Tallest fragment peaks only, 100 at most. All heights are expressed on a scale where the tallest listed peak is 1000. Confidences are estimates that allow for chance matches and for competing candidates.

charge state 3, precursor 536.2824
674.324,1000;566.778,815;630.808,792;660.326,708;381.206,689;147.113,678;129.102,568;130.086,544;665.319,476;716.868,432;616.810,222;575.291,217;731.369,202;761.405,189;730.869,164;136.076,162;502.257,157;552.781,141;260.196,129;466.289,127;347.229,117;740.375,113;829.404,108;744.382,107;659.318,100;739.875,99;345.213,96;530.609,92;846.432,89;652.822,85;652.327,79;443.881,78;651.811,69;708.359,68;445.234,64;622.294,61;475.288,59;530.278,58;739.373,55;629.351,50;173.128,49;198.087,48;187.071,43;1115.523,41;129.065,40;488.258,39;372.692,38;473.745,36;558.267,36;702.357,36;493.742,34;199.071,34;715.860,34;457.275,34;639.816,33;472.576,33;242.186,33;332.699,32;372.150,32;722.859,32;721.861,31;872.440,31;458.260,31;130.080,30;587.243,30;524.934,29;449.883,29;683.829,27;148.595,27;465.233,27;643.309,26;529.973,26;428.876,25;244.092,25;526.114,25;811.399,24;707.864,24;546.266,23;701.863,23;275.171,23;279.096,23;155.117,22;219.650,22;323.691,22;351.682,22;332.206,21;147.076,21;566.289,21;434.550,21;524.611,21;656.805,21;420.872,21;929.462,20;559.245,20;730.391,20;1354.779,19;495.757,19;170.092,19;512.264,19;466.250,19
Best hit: [Carbamidomethyl]-RRIYDQGGEQSLK - 55%
Precursor neutral mass: 1605.825 Da
Peak labels: 129.10 y1-H2O, 130.09 y1-NH3, 136.08 immonium Y, 147.11 y1, 187.07 int GE, 242.19 y2-H2O, 244.09 int DQ, 260.20 y2, 279.10 int YD, 323.69 b4++, 347.23 y3, 372.15 int QGGE, 372.69 b5-NH3++, 381.21 b5++, 445.23 b6++, 457.28 y4-H2O, 458.26 y4-NH3, 465.23 b7-NH3++, 466.29 b3-NH3, 473.75 b7++, 475.29 y4, 493.74 b8-NH3++, 502.26 b8++, 530.28 prec-H2O+++, 530.61 prec-NH3+++, 558.27 b9-NH3++, 566.78 b9++, 622.29 b10-NH3++, 629.35 b4-NH3, 630.81 b10++, 665.32 b11-H2O++, 674.32 b11++, 721.86 b12-H2O++, 730.87 b12++, 731.37 b12++ 13C, 744.38 b5-NH3, 761.41 b5, 829.40 y8-NH3, 846.43 y8, 872.44 b6-NH3, 929.46 b7-NH3, 1115.52 b9-NH3

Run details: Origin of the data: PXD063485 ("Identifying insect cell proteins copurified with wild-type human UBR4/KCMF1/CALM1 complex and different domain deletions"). The sample was obtained from Trichoplusia ni. Sample details: strain: High Five cells; material: purified recombinant human UBR4/KCMF1/CALM1 complex with copurified insect proteins; extract: HisTrap affinity and size-exclusion purification. Protease used: trypsin. Setup: Orbitrap Exploris 480, HCD.